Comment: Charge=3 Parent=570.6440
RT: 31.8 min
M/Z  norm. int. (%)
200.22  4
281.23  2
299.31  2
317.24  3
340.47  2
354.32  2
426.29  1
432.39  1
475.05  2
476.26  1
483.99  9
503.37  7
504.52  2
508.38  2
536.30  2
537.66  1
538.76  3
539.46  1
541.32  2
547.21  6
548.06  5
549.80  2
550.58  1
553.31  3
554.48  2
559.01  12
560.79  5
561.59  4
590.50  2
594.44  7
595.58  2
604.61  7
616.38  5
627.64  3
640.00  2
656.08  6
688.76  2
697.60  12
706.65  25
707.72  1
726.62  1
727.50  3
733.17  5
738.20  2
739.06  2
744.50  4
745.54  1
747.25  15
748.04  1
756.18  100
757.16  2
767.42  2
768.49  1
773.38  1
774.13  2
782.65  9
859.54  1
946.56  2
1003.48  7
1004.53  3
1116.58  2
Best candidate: AKVTGHLGSDQLADAVK
Est. probability: 99%
Monoisotopic mass: 1708.9108 Da | Error: -0.4 ppm | Backbone bonds with an ion: 14 of 16 | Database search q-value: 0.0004 | Order not shown by the fragments: A1-K2, A13-D14
Peak annotations: b(2) at 200.22 | y(3) at 317.24 | b(10) 2+ at 483.99 | y(5) at 503.37 | y(5) M+1 at 504.52 | y(11) 2+ at 559.01 | b(6) at 594.44 | b(6) M+1 at 595.58 | b(12) 2+ at 604.61 | y(6) at 616.38 | y(12) 2+ at 627.64 | y(13) 2+ at 656.08 | b(14) 2+ or y(14)-H2O 2+ at 697.60 | y(14) 2+ at 706.65 | y(7)-NH3 at 727.50 | b(15) 2+ at 733.17 | y(7) at 744.50 | y(7) M+1 at 745.54 | y(15)-H2O 2+ at 747.25 | y(15) 2+ at 756.18 | b(16) 2+ at 782.65 | y(8) at 859.54 | y(9) at 946.56 | y(10) at 1003.48 | y(10) M+1 at 1004.53

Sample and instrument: Sample origin: Magallana gigas. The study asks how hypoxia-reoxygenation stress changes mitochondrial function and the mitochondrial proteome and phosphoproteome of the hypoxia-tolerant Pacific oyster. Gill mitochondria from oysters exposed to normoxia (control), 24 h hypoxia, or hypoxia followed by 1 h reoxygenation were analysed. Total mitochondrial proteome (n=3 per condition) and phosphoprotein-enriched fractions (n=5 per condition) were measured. Gill mitochondria isolated; total proteins separated by 1D PAGE and in-gel trypsin digested (LTQ Orbitrap Classic), or phosphoproteins enriched with Pro-Q Diamond, short 1D PAGE cleanup, in-gel digestion, StageTips; C18 nanoLC, data-dependent CID MS/MS on LTQ Orbitrap Velos. Sample conditions: material: gill mitochondria. The digesting enzyme was trypsin. The data were collected using CID fragmentation. Fragments were measured at unit resolution, so match them within 0.5 m/z.